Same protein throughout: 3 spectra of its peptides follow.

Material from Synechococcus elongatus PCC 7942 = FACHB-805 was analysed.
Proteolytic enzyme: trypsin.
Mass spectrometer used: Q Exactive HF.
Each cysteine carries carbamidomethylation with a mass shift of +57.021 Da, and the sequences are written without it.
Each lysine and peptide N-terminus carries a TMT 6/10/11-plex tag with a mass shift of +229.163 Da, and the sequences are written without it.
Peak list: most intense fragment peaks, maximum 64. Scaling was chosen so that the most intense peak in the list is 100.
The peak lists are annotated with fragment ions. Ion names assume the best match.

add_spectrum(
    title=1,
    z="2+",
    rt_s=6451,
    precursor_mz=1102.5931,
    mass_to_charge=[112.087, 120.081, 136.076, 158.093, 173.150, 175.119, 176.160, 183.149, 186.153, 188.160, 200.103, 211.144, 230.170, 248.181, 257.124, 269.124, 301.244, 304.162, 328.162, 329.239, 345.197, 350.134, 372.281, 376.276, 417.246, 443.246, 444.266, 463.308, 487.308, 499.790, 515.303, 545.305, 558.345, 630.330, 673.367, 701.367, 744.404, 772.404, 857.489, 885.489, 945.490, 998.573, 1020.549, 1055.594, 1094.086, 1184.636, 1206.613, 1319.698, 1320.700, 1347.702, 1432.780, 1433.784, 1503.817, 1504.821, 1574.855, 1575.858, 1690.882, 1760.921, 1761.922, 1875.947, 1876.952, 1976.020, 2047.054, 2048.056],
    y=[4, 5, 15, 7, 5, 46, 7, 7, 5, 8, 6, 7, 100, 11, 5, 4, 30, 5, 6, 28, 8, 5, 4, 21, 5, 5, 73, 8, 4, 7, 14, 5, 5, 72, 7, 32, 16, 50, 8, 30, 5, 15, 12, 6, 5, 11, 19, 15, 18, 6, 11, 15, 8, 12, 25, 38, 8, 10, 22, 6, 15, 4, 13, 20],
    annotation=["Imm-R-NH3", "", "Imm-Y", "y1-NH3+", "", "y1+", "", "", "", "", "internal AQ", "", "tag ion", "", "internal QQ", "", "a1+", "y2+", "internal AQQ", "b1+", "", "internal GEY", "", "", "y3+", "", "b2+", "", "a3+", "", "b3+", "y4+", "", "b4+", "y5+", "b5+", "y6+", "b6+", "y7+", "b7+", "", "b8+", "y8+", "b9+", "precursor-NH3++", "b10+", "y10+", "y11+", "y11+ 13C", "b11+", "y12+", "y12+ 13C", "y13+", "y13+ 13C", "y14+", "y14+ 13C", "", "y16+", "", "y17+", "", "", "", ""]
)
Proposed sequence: VDADAALLGEYIAQQLER
Estimated probability: 0.99
Other candidates: none

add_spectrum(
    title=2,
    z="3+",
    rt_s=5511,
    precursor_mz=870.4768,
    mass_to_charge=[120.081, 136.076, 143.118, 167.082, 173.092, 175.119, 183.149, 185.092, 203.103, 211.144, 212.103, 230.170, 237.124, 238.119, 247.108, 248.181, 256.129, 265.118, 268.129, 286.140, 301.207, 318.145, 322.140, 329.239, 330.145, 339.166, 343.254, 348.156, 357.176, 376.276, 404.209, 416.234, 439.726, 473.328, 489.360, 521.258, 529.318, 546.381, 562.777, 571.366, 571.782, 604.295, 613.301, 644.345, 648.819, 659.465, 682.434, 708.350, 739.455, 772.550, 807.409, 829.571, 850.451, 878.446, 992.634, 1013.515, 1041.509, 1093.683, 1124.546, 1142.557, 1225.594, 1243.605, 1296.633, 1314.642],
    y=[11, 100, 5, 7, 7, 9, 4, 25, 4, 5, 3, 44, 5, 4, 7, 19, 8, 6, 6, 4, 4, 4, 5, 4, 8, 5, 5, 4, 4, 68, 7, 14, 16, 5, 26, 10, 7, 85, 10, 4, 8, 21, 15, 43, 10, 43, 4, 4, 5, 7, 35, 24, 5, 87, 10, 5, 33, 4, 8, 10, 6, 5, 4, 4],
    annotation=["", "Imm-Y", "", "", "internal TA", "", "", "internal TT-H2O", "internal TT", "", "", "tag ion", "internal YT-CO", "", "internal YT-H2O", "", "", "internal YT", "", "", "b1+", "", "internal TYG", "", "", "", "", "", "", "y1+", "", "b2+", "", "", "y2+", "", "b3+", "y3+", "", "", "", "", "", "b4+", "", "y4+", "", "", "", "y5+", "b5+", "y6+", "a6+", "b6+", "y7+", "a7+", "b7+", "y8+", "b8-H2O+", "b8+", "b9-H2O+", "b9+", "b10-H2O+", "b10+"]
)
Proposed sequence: ADIDYAYTTATTTYGILGIK
Estimated probability: 0.99
Other candidates: none

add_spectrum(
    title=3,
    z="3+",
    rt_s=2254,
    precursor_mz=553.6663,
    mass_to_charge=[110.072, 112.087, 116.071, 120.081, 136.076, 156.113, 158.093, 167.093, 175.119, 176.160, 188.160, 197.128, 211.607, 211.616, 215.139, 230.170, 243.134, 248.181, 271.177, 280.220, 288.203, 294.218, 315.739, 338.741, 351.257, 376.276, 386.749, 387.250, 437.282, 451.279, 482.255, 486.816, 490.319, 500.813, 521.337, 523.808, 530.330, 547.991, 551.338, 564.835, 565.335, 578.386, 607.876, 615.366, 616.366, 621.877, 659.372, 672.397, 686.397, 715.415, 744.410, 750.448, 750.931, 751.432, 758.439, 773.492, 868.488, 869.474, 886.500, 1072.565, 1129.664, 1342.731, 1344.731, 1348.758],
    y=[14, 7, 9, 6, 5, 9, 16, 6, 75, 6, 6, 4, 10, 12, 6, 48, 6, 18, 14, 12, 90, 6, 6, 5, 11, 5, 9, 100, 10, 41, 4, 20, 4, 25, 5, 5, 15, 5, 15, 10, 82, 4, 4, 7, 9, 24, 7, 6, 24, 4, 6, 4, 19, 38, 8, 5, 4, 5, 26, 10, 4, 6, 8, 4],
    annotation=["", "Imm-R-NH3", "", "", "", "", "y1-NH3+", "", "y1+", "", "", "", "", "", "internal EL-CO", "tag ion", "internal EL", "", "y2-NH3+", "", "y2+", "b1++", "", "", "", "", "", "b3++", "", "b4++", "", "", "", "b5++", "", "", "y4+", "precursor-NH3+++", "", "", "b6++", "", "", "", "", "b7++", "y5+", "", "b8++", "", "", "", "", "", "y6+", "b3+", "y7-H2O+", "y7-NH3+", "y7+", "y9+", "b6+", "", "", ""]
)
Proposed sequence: KADQVELEIR
Estimated probability: 0.99
Other candidates: none

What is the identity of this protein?
Small ribosomal subunit protein uS3 (rpsC, Q31L13).

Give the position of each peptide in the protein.
KADQVELEIR (60-69), VDADAALLGEYIAQQLER (112-129), ADIDYAYTTATTTYGILGIK (183-202).

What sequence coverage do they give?
Covered: 48 of 244 residues = 20%.